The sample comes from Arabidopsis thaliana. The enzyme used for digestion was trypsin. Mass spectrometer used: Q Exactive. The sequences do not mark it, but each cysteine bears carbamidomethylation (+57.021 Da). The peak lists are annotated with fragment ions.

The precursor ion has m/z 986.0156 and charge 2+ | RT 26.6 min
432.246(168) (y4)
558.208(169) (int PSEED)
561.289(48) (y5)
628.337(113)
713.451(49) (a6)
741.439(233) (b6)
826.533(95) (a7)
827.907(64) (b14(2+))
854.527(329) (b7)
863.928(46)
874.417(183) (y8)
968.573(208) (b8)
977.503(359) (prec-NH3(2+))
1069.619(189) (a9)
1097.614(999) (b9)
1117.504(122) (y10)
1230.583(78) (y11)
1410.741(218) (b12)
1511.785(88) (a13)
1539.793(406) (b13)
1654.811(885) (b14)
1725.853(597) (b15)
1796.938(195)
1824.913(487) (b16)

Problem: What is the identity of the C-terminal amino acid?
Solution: Residue: lysine (K).

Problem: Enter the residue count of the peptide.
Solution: It contains 17 residues.

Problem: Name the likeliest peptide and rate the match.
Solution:
* RFQPVLINEPSEEDAVK - 0.99

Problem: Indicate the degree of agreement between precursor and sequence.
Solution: That is an error of +2.9 ppm, since the calculated m/z is 986.0127.